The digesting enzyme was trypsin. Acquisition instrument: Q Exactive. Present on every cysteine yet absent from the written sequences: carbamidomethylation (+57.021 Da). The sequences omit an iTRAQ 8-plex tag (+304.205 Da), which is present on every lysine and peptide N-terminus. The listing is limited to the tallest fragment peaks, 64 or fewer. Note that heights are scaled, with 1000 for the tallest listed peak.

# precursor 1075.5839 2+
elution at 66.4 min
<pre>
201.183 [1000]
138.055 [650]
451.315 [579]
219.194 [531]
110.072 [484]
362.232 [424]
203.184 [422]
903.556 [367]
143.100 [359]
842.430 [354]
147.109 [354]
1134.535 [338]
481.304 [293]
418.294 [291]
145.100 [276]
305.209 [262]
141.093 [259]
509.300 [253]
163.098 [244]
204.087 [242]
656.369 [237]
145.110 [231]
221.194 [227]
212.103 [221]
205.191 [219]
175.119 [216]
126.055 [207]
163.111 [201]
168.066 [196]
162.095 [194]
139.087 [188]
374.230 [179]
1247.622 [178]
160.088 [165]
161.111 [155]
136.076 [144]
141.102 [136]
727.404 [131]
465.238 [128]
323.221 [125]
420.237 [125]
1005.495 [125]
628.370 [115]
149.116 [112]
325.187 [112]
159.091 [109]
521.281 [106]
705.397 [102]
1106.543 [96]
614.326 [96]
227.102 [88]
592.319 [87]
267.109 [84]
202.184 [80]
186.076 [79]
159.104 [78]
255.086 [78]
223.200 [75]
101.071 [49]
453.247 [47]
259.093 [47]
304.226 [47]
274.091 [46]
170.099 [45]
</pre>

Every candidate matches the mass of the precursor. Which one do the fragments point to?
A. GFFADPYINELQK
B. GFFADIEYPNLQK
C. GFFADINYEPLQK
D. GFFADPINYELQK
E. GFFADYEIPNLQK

Choice E, GFFADYEIPNLQK.

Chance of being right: 99%
Matched peaks: 101.071 -> Imm-Q; 136.076 -> Imm-Y; 305.209 -> whole tag; 325.187 -> internal-IPN; 362.232 -> b1+; 451.315 -> y1+; 453.247 -> internal-PNLQ; 481.304 -> a2+; 509.300 -> b2+; 628.370 -> a3+; 656.369 -> b3+; 727.404 -> b4+; 842.430 -> b5+; 903.556 -> y5+; 1005.495 -> b6+; 1106.543 -> a7+; 1134.535 -> b7+; 1247.622 -> b8+